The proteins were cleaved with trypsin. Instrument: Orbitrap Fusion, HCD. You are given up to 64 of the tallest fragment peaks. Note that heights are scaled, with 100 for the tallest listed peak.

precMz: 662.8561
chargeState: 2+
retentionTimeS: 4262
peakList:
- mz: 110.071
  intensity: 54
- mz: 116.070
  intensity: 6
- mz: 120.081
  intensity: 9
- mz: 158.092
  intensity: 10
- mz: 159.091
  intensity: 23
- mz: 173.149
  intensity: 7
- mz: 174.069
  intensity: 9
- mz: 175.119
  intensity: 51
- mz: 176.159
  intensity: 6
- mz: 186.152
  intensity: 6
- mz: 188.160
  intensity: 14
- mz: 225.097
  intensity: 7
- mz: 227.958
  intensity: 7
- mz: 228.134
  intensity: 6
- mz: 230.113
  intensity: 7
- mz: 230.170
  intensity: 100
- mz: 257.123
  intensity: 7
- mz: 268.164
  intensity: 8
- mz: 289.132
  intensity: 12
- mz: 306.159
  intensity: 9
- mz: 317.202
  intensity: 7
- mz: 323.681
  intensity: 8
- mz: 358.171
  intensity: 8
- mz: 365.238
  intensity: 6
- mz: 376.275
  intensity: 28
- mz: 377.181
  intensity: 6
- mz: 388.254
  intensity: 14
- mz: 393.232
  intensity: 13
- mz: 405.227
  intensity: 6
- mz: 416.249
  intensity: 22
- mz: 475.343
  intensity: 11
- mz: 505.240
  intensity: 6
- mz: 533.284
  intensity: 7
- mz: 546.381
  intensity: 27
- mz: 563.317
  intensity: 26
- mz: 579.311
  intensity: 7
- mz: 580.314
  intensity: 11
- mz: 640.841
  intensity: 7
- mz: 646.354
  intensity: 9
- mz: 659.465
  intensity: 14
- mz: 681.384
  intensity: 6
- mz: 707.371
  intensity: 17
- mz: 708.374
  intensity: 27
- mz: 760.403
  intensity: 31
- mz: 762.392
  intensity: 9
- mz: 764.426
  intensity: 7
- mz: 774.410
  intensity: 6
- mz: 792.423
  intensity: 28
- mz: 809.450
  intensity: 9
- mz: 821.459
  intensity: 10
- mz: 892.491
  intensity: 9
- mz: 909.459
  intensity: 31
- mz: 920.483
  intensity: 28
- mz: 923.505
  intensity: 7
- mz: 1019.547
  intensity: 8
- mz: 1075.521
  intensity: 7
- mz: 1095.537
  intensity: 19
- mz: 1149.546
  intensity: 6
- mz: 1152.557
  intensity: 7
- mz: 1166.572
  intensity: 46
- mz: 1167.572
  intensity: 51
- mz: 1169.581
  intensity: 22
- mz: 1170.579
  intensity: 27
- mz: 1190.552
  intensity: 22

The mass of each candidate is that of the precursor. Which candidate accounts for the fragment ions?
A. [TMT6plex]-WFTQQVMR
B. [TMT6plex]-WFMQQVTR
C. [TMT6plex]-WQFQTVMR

The answer is A, [TMT6plex]-WFTQQVMR. Series b and y, matched ions: 11 for A, 5 for B and 7 for C.

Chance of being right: 0.99
Annotation:
175.119	y1
306.159	y2
405.227	y3
533.284	y4
762.392	y6
909.459	y7
416.249	b1
563.317	b2
792.423	b4
920.483	b5
1019.547	b6
158.092	y1-NH3
289.132	y2-NH3
646.354	b3-H2O
774.410	b4-H2O
388.254	a1
764.426	a4
892.491	a5
358.171	int(TQQ)
377.181	int(FTQ)
505.240	int(FTQQ)
120.081	immonium F
159.091	immonium W
230.170	intact tag